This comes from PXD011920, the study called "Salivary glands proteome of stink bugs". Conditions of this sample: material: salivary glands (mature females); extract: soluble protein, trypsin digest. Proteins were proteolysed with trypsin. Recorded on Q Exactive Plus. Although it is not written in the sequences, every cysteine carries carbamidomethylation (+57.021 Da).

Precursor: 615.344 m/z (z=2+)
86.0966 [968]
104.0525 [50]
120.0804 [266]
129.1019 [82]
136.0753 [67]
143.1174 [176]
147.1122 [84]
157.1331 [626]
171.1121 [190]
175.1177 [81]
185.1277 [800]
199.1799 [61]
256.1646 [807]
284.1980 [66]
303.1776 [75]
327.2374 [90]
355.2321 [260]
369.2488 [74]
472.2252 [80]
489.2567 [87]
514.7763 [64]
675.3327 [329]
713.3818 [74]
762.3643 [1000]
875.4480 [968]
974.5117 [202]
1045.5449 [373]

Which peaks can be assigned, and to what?
mz,ion
175.1177,y1
303.1776,y2
489.2567,y3
675.3327,y4
762.3643,y5
875.4480,y6
974.5117,y7
1045.5449,y8
185.1277,b2
256.1646,b3
355.2321,b4
472.2252,y3-NH3
157.1331,a2
327.2374,a4
143.1174,internal-AV-CO
171.1121,internal-AV
284.1980,internal-LAV
86.0966,Imm-L/I

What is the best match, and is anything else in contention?
ALAVLSWWQR, probability 99%

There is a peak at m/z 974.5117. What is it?
The ion y7 accounts for m/z 974.5117: the last 7 residues (VLSWWQR), charge 1+.